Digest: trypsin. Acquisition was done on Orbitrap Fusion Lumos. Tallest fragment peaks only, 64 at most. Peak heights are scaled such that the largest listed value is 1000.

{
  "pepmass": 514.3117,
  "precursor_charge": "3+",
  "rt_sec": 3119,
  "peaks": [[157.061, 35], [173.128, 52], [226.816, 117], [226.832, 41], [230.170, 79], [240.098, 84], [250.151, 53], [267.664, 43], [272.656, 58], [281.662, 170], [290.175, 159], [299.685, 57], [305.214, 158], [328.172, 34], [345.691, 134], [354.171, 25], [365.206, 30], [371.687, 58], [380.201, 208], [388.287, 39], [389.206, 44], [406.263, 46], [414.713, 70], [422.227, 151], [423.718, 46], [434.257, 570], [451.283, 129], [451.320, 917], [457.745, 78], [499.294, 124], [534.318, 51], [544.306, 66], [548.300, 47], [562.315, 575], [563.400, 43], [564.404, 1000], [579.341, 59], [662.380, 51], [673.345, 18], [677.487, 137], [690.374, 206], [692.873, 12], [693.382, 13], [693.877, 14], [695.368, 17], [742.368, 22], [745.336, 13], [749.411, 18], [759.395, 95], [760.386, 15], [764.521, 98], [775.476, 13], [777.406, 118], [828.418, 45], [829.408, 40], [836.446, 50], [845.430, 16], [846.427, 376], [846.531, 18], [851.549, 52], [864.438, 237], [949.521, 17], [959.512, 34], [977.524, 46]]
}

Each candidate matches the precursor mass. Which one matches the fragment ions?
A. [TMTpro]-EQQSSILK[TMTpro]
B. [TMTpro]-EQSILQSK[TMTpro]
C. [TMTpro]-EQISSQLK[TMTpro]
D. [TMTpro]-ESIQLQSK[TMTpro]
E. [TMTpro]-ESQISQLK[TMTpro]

The peptide is [TMTpro]-EQQSSILK[TMTpro] (A).

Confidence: 99%
Ions assigned: 564.404 y2, 451.320 y1, 562.315 b2, 434.257 b1, 846.427 b5-18, 864.438 b5, 690.374 b3, 305.214 whole tag, 677.487 y3, 777.406 b4, 764.521 y4, 759.395 b4-18, 544.306 b2-18, 851.549 y5, 662.380 a3, 534.318 a2, 836.446 a5, 977.524 b6, 406.263 a1, 959.512 b6-18, 749.411 a4, 673.345 b3-17, 949.521 a6, 760.386 b4-17